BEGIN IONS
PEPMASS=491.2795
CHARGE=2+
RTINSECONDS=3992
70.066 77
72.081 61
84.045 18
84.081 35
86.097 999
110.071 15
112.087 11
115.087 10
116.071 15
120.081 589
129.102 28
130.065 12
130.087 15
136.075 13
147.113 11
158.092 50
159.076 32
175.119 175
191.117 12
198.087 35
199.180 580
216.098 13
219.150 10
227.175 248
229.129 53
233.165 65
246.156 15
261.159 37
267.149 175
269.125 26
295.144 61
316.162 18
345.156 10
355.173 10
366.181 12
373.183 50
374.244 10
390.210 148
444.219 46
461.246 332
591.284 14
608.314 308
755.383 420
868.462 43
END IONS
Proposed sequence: LLFFAGSAR
Match confidence: high
Other possibilities: n/a
Modifications: none
Formula: C47H72N12O11
Calculated monoisotopic mass: 980.5444 Da
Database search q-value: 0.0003
Precursor neutral mass: 980.544 Da
Residues whose order the peaks leave open: G6-S7
Peak assignments: 175.119 = y1 | 246.156 = y2 | 390.210 = y4 | 461.246 = y5 | 608.314 = y6 | 755.383 = y7 | 868.462 = y8 | 227.175 = b2 | 374.244 = b3 | 158.092 = y1-NH3 | 229.129 = y2-NH3 | 316.162 = y3-NH3 | 373.183 = y4-NH3 | 444.219 = y5-NH3 | 591.284 = y6-NH3 | 199.180 = a2 | 159.076 = SA internal | 198.087 = AGS-H2O internal | 216.098 = AGS internal | 233.165 = LF-CO internal | 261.159 = LF internal | 267.149 = FF-CO internal | 295.144 = FF internal | 366.181 = FFA internal | 86.097 = immonium L/I | 112.087 = immonium R-NH3 | 120.081 = immonium F

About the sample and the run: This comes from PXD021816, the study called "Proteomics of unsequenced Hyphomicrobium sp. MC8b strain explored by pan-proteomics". Species: Hyphomicrobium sp. MC8b. Conditions of this sample: strain: MC8b; material: cells; medium: mineral minimal medium; time: exponential phase; genome: PRJEB40967. Protein cleavage by trypsin. Spectra were acquired on Q Exactive HF.